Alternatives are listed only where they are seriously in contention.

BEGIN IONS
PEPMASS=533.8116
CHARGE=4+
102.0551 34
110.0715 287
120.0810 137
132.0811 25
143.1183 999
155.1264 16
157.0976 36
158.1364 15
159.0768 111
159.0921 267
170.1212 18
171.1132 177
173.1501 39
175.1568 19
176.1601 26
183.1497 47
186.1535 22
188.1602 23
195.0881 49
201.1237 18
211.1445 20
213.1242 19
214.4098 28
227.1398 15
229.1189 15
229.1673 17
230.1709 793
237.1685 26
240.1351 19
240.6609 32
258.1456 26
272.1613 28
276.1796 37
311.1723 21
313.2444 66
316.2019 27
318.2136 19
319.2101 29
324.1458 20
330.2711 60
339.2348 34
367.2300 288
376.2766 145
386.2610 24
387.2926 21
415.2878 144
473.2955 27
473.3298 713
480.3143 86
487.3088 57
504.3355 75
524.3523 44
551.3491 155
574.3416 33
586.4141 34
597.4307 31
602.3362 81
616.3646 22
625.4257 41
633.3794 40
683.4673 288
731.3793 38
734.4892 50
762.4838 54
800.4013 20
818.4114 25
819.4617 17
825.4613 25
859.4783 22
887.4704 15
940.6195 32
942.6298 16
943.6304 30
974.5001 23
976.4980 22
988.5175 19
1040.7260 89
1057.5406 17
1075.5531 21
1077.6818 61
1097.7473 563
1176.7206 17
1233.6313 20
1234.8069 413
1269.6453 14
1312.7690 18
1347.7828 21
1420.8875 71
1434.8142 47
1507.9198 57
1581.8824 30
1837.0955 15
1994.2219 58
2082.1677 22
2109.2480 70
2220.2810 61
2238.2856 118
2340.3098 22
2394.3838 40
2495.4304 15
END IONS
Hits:
  [+229.1629]-HIAFSGNK[+229.1629]WEQK[+229.1629] 99%
Mods: a TMT 6/10/11-plex tag on the N-terminus, a TMT 6/10/11-plex tag on K8 and a TMT 6/10/11-plex tag on K12
Monoisotopic mass: 2131.2147 Da
Share of listed intensity explained: 31%
Backbone bonds with an ion: 10 of 11
Protein: Large ribosomal subunit protein uL13m (MRPL13, Q9BYD1)
Neutral mass: 2131.217 Da
Residues the ladder does not order: G6-N7
Peak assignments: whole tag = 230.1709, b1 = 367.2300, H immonium = 110.0715, W immonium = 159.0921, b3 = 551.3491, y1 = 376.2766, F immonium = 120.0810, b2 = 480.3143, y2 = 504.3355, y2-NH3 = 487.3088, y8 = 1434.8142, y3 = 633.3794, b3++ = 276.1796, E immonium = 102.0551, a1 = 339.2348, b2++ = 240.6609, y9 = 1581.8824, internal-SGNK[+229.1629] = 616.3646, y7 = 1347.7828, y5 = 1176.7206, y4 = 819.4617

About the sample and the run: The sample originates from Homo sapiens. Conditions of this sample: strain: iPSC line with NKX2-1 GFP and SFTPC tdTomato reporters; material: iPSC-derived alveolar epithelial type 2 cells; genotype: doxycycline-inducible KRAS G12D in AAVS1; extract: whole proteome; tmt mix: doxycycline vs vehicle. The proteins had been digested by trypsin. Data acquired on Q Exactive HF-X. These are deconvoluted peaks, so an ion of higher charge, the precursor included, can appear at its 1+ m/z.